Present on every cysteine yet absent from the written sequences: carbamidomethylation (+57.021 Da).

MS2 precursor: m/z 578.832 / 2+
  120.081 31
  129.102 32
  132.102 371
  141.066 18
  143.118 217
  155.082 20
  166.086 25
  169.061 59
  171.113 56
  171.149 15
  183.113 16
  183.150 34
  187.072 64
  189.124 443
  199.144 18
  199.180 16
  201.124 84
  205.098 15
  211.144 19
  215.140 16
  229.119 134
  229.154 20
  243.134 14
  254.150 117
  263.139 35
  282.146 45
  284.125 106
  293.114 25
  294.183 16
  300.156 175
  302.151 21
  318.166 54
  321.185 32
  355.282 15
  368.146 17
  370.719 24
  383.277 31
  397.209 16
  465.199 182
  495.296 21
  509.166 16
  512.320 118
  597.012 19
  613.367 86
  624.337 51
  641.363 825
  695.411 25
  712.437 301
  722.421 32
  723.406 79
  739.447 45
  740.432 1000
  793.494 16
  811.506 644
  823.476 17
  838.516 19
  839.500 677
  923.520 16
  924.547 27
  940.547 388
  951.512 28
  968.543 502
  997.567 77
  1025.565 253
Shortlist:
- RILEEVVEGL [0.99]
PTMs: none
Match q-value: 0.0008
Protein's organism: Caenorhabditis elegans
Residues the ladder does not order: R1-L3
Ion assignments:
  120.081 31 <?>
  129.102 32 <?>
  132.102 371 <y1>
  141.066 18 <?>
  143.118 217 <?>
  155.082 20 <?>
  166.086 25 <?>
  169.061 59 <internal-EG-H2O>
  171.113 56 <y2-H2O>
  171.149 15 <internal-VV-CO>
  183.113 16 <?>
  183.150 34 <?>
  187.072 64 <internal-EG>
  189.124 443 <y2>
  199.144 18 <internal-VV>
  199.180 16 <?>
  201.124 84 <internal-EV-CO>
  205.098 15 <?>
  211.144 19 <?>
  215.140 16 <internal-LE-CO>
  229.119 134 <internal-EV>
  229.154 20 <?>
  243.134 14 <internal-LE>
  254.150 117 <?>
  263.139 35 <?>
  282.146 45 <?>
  284.125 106 <?>
  293.114 25 <?>
  294.183 16 <?>
  300.156 175 <y3-H2O>
  302.151 21 <?>
  318.166 54 <y3>
  321.185 32 <b5^2+>
  355.282 15 <a3>
  368.146 17 <?>
  370.719 24 <b6^2+>
  383.277 31 <b3>
  397.209 16 <?>
  465.199 182 <?>
  495.296 21 <b4-NH3>
  509.166 16 <?>
  512.320 118 <b4>
  597.012 19 <?>
  613.367 86 <a5>
  624.337 51 <b5-NH3>
  641.363 825 <b5>
  695.411 25 <?>
  712.437 301 <a6>
  722.421 32 <b6-H2O>
  723.406 79 <b6-NH3>
  739.447 45 <?>
  740.432 1000 <b6>
  793.494 16 <?>
  811.506 644 <a7>
  823.476 17 <?>
  838.516 19 <?>
  839.500 677 <b7>
  923.520 16 <?>
  924.547 27 <?>
  940.547 388 <a8>
  951.512 28 <b8-NH3>
  968.543 502 <b8>
  997.567 77 <a9>
  1025.565 253 <b9>

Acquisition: Taxon: Caenorhabditis elegans. Recorded for this sample: strain: syp-4::ha(ie29); gfp::cosa-1(meIs8); genotype: HA-tagged SYP-4, GFP-tagged COSA-1; material: meiotic nuclei from germline; time: young adult (48 hours after L1); medium: peptone-enriched nematode growth medium with E. coli OP50; treatment: bait: anti-HA antibody (SYP-4::HA); extract: anti-HA immunoprecipitation, in-gel digestion. enzyme=chymotrypsin.